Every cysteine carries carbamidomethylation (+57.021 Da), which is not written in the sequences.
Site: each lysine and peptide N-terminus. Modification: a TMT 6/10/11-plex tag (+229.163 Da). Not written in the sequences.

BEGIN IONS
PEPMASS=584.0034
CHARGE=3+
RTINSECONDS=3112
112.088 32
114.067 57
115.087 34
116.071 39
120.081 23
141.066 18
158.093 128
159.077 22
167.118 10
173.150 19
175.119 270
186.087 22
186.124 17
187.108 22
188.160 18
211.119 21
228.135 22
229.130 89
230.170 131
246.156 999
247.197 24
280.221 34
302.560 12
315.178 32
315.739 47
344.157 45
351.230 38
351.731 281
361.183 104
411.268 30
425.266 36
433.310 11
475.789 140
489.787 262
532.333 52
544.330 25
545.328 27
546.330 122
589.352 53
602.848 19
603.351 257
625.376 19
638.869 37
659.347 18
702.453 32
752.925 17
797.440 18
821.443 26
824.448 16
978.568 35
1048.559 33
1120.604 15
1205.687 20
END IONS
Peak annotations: 175.12 -> y1, 246.16 -> y2, 361.18 -> y3, 659.35 -> y6, 702.45 -> b2, 351.73 -> b2++, 425.27 -> b3++, 978.57 -> b4, 489.79 -> b4++, 546.33 -> b5++, 1205.69 -> b6, 603.35 -> b6++, 638.87 -> b7++, 752.93 -> b9++, 158.09 -> y1-NH3, 229.13 -> y2-NH3, 344.16 -> y3-NH3, 186.09 -> NA internal, 228.14 -> LN internal, 112.09 -> imm R-NH3, 120.08 -> imm F, 230.17 -> cleaved tag
Top candidate: KDFELNALN[Deamidated]AR
Probability correct: 99%
Modifications: deamidation on N9; Chemical formula: C72[13C]8H130N18[15N]2O23; Explained intensity: 76%; From protein: Myosin-7 (Myh7, Q91Z83); Residues: 1083-1093; Protein's organism: Mus musculus; Residues the ladder does not order: K1-D2

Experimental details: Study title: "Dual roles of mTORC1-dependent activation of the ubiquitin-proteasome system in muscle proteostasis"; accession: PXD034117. Source species: Mus musculus. Recorded for this sample: material: skeletal muscle. The protease here was trypsin. The data come from Q Exactive HF.